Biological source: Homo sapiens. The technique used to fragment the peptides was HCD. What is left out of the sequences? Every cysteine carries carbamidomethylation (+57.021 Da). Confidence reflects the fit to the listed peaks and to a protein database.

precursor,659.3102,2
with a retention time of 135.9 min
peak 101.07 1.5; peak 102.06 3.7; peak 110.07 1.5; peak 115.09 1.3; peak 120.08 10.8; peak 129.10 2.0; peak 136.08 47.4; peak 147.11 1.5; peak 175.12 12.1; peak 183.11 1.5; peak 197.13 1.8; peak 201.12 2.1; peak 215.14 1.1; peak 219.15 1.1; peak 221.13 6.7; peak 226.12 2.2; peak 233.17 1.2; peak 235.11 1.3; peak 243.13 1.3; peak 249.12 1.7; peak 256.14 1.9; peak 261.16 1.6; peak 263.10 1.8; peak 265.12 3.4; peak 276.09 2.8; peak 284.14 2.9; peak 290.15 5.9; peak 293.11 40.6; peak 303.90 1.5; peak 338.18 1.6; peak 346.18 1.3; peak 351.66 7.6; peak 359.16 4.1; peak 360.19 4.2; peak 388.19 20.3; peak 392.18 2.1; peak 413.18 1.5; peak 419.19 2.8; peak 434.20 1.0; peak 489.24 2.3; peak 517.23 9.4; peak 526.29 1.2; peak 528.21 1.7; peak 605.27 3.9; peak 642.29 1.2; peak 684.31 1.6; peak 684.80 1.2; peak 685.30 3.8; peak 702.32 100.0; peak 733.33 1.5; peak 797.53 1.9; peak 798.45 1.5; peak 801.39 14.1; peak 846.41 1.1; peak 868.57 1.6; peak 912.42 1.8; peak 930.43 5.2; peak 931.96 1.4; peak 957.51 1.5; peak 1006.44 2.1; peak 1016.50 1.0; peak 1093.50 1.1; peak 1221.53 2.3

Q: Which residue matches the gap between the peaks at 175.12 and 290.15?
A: The step is 115.03; aspartate (D) has residue mass 115.03 and matches it.

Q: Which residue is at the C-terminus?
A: Arginine, R.

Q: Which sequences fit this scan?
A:
* [Gln->pyro-Glu]-QIYEVPWEDR	secure, 99%

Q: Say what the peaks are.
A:
| m/z | ion |
|---|---|
| 101.07 | Imm-Q |
| 102.06 | Imm-E |
| 136.08 | Imm-Y |
| 175.12 | y1 |
| 197.13 | a2 |
| 256.14 | internal PW-CO |
| 265.12 | internal YE-CO |
| 284.14 | internal PW |
| 290.15 | y2 |
| 293.11 | internal YE |
| 351.66 | y5^2 |
| 360.19 | a3 |
| 388.19 | b3 |
| 392.18 | internal YEV |
| 413.18 | internal PWE |
| 419.19 | y3 |
| 489.24 | a4 |
| 517.23 | b4 |
| 528.21 | internal PWED |
| 605.27 | y4 |
| 684.31 | y5-H2O |
| 685.30 | y5-NH3 |
| 702.32 | y5 |
| 801.39 | y6 |
| 912.42 | y7-H2O |
| 930.43 | y7 |
| 1093.50 | y8 |

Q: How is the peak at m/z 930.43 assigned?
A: Assignment for m/z 930.43: y7, i.e. the last 7 residues (EVPWEDR), charge 1+.

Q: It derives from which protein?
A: Cystatin-SA (CST2, P09228), residues 121 to 130.

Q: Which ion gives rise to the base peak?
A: The peak at m/z 702.32 comes from y5, that is, the last 5 residues (PWEDR), charge 1+.

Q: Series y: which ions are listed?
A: y1, y2, y3, y4, y5, y6, y7 and y8.